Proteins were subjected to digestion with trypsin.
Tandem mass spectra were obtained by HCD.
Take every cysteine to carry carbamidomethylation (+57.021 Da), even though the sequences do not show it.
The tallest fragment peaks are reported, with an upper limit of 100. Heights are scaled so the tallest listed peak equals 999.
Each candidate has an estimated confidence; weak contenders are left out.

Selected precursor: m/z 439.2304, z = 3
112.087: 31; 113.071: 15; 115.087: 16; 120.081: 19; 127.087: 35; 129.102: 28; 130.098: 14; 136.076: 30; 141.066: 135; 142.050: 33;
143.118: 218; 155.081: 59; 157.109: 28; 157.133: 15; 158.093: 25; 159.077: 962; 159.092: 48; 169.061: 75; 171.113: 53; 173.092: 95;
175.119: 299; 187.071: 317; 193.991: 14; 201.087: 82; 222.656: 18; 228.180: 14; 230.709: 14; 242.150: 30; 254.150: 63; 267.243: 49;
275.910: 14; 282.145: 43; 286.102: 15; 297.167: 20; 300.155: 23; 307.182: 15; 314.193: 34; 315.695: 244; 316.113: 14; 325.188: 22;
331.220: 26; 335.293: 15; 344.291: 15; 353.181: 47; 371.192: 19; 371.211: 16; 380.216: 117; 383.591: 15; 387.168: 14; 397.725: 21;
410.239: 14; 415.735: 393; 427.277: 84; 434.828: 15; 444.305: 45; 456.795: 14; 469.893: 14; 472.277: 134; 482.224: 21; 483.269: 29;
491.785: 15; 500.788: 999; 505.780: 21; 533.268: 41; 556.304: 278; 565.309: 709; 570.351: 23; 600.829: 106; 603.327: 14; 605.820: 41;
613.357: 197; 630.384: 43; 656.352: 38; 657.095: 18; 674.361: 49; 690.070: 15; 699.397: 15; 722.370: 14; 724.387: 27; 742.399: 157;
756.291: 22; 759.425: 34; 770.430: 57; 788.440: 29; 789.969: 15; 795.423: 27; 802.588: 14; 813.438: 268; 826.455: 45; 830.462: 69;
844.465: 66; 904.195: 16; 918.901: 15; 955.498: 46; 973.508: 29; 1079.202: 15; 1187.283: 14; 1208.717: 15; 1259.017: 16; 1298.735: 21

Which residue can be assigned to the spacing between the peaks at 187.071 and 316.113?
The two peaks differ by 129.042; this matches glutamate (E), residue mass 129.043.

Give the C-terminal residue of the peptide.
Arginine, symbol R.

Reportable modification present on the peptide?
None.

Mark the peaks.
imm. R-NH3 (112.087), GI-CO internal (143.118), y1-H2O (157.109), y1-NH3 (158.093), a2 (159.077), imm. W (159.092), b2-H2O (169.061), GI internal (171.113), AE-CO internal (173.092), y1 (175.119), b2 (187.071), AE internal (201.087), y3 2+ (222.656), GIA internal (242.150), EGI-H2O internal (282.145), EGI internal (300.155), y4-NH3 2+ (307.182), y2-NH3 (314.193), y4 2+ (315.695), b3 (316.113), y2 (331.220), AEGI internal (371.192), y5-H2O 2+ (371.211), y5 2+ (380.216), AEW internal (387.168), y6 2+ (415.735), y3-NH3 (427.277), y3 (444.305), y7 2+ (472.277), y8-H2O 2+ (491.785), y8 2+ (500.788), y9-H2O 2+ (556.304), y9 2+ (565.309), y10 2+ (600.829), y4-NH3 (613.357), y4 (630.384), y5-NH3 (742.399), y5 (759.425), y6-NH3 (813.438), y6 (830.462)

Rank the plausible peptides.
DAEGIAEWLRR
Confidence: 99%
Other candidates: none found

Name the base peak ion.
m/z 500.788 is due to y8 2+, that is, the last 8 residues (GIAEWLRR), charge 2+.